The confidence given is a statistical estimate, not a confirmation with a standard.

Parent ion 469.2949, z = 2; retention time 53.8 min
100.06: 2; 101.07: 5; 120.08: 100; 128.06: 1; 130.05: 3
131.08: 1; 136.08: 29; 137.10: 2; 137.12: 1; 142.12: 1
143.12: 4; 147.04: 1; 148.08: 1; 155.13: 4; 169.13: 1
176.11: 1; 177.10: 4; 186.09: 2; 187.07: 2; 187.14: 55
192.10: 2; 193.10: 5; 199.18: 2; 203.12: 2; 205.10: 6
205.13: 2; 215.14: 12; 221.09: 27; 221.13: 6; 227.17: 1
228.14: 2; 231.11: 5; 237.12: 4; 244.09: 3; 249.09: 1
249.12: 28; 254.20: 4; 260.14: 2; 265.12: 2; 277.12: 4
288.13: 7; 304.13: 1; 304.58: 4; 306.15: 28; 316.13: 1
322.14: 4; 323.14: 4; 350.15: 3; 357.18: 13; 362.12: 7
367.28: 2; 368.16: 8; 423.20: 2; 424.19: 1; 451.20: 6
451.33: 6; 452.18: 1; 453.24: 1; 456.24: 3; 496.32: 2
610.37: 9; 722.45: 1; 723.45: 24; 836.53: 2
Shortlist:
1) TLINELVK(+8.01), 99%
PTMs: a heavy SILAC label on K8; Formula: C36[13C]6H76N8[15N]2O13; Calculated monoisotopic mass: 936.5735 Da; Mass error: +1.8 ppm; Matched intensity: 27%; Cleavages seen: 7 of 7; Protein's organism: Homo sapiens; Precursor neutral mass: 936.575 Da
Explained peaks:
- 187.14: a2+
- 723.45: y6+
- 357.18: INE internal
- 215.14: b2+
- 610.37: y5+
- 254.20: y2+
- 155.13: y1+
- 456.24: NELV internal
- 367.28: y3+
- 836.53: y7+
- 496.32: y4+
- 137.12: y1-H2O+

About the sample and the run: In terms of species, the sample is from Homo sapiens. Conditions of this sample: strain: HAP1; material: cells; dose: 5 µM; time: 4 hours; extract: diGly (ubiquitin remnant) peptide enrichment. Enzyme: trypsin. The mass spectrometer used was Q Exactive Plus, with HCD as the fragmentation method.